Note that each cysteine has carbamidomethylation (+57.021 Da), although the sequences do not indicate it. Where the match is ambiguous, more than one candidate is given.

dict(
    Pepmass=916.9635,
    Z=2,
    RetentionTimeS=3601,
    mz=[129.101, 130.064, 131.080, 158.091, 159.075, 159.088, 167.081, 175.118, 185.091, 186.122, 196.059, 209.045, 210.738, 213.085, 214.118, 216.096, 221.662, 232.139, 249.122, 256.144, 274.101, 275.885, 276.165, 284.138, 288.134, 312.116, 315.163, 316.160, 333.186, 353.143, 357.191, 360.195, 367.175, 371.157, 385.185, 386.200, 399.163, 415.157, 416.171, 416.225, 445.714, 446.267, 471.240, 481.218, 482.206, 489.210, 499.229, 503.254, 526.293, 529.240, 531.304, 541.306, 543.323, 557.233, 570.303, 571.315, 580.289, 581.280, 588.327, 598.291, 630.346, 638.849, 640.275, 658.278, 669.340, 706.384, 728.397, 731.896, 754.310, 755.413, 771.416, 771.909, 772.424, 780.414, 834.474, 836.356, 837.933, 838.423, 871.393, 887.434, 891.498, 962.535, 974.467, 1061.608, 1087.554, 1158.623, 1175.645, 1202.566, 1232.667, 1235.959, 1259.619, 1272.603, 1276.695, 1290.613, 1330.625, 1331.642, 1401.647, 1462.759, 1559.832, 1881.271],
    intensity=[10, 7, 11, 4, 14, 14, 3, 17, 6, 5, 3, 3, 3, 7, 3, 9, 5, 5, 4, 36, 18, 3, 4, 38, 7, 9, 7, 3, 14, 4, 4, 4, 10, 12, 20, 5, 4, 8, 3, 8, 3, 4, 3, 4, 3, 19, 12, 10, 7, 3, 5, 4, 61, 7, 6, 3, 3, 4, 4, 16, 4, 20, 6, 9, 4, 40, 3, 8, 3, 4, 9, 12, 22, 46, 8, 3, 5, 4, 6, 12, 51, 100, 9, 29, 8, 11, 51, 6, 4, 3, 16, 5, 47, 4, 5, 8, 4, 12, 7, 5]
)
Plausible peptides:
  SADPWTNVAGKYPIGTR (very high)
PTMs: none; Monoisotopic mass: 1831.9217 Da; Precursor error: -5.0 ppm; Cleavages seen: 15 of 16; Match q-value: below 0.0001; Taxon: Nitrospira moscoviensis; Stretches of unproven order: S1-A2
Peak assignments: {"962.535": "y9", "543.323": "y5", "1175.645": "y11", "891.498": "y8", "1276.695": "y12", "780.414": "y14^2", "706.384": "y6", "284.138": "internal PW", "256.144": "internal PW-CO", "1061.608": "y10", "638.849": "y12^2", "385.185": "internal PWT", "274.101": "b3", "175.118": "y1", "598.291": "internal PWTNV", "159.088": "W immonium", "333.186": "y3", "159.075": "b2", "499.229": "internal PWTN", "771.909": "y14-NH3^2", "371.157": "b4", "1462.759": "y13", "131.080": "a2", "1158.623": "y11-NH3", "367.175": "internal PWT-H2O", "216.096": "internal TN", "658.278": "b6", "771.416": "y14-H2O^2", "731.896": "y13^2", "834.474": "y7", "1559.832": "y14", "557.233": "b5", "526.293": "y5-NH3", "315.163": "internal TNV", "213.085": "internal DP", "288.134": "internal WT", "185.091": "internal DP-CO", "640.275": "b6-H2O", "871.393": "b8", "186.122": "internal GK", "1272.603": "b12-H2O", "386.200": "internal TNVA", "531.304": "y10^2", "837.933": "y15^2", "630.346": "y12-NH3^2", "588.327": "y11^2", "399.163": "internal DPW", "1290.613": "b12", "353.143": "b4-H2O", "446.267": "y4", "276.165": "y2", "158.091": "y1-NH3", "316.160": "y3-NH3", "754.310": "b7-H2O", "529.240": "a5", "214.118": "internal NV"}
Probably co-isolated: LTTNAAGDLSPTWSPSGR/2 at m/z 915.95, with y2 232.139, y4 416.225, y5 503.254, y8 887.434, y9 974.467, y11 1202.566, y13 1330.625

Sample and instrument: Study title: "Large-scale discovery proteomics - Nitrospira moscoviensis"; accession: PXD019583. Species: Nitrospira moscoviensis. Recorded for this sample: run type: fraction series; strain: M-1; genome: NZ_CP011801.1; material: cells; medium: NOB mineral salts medium with nitrite; setting: membrane bioreactor, steady state; extract: soluble protein fraction, high pH reversed-phase fractionated; fraction: high pH fraction 6. Proteolysis was carried out with trypsin. The instrument in this experiment was Q Exactive.